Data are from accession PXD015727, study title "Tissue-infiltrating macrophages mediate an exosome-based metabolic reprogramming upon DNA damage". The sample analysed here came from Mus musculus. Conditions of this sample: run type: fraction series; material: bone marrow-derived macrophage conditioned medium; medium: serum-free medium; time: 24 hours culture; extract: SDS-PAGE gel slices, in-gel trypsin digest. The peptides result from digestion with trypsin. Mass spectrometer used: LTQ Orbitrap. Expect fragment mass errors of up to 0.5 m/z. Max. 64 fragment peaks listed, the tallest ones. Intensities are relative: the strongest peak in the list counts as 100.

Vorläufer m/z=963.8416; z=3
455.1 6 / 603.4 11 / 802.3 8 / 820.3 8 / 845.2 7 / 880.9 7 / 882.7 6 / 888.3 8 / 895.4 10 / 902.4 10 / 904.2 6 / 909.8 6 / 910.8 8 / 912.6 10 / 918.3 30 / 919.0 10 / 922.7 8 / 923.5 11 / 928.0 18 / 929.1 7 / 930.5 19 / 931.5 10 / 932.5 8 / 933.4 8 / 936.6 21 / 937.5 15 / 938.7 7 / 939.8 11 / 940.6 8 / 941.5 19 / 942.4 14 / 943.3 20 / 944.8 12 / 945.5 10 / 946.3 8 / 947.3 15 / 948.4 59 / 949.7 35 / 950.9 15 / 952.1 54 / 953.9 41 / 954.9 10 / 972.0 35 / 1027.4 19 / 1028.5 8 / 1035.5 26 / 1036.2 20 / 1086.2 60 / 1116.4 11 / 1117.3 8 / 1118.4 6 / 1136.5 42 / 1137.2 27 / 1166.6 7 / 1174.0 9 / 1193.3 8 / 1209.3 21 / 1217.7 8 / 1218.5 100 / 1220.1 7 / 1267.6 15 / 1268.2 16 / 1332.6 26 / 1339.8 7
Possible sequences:
1) ILEVYTTQPGVQFYTGNFLDGTLKGK: 90%
Monoisotopic mass: 2888.4960 Da | Error: +2.4 ppm | Backbone bonds with an ion: 9 of 25 | Protein: Galactose mutarotase (Galm, Q8K157) | Neutral mass: 2888.503 Da | Residues whose order the peaks leave open: P9-V11, Q12-D20, G21-K26
Fragment ions:
455.1 6 = b4 / 603.4 11 = y6 / 802.3 8 = b7-H2O / 820.3 8 = n/a / 845.2 7 = y15²⁺ / 880.9 7 = n/a / 882.7 6 = n/a / 888.3 8 = n/a / 895.4 10 = n/a / 902.4 10 = n/a / 904.2 6 = n/a / 909.8 6 = n/a / 910.8 8 = n/a / 912.6 10 = n/a / 918.3 30 = n/a / 919.0 10 = n/a / 922.7 8 = n/a / 923.5 11 = n/a / 928.0 18 = n/a / 929.1 7 = n/a / 930.5 19 = b8-H2O / 931.5 10 = b8-H2O isotope / 932.5 8 = n/a / 933.4 8 = n/a / 936.6 21 = n/a / 937.5 15 = n/a / 938.7 7 = n/a / 939.8 11 = n/a / 940.6 8 = n/a / 941.5 19 = n/a / 942.4 14 = n/a / 943.3 20 = n/a / 944.8 12 = n/a / 945.5 10 = n/a / 946.3 8 = n/a / 947.3 15 = n/a / 948.4 59 = b8 / 949.7 35 = n/a / 950.9 15 = n/a / 952.1 54 = n/a / 953.9 41 = n/a / 954.9 10 = n/a / 972.0 35 = n/a / 1027.4 19 = b9-H2O / 1028.5 8 = n/a / 1035.5 26 = y19²⁺ / 1036.2 20 = n/a / 1086.2 60 = y20²⁺ / 1116.4 11 = n/a / 1117.3 8 = n/a / 1118.4 6 = n/a / 1136.5 42 = y21²⁺ / 1137.2 27 = n/a / 1166.6 7 = n/a / 1174.0 9 = n/a / 1193.3 8 = n/a / 1209.3 21 = y22-H2O²⁺ / 1217.7 8 = n/a / 1218.5 100 = y22²⁺ / 1220.1 7 = n/a / 1267.6 15 = y23²⁺ / 1268.2 16 = n/a / 1332.6 26 = y24²⁺ / 1339.8 7 = n/a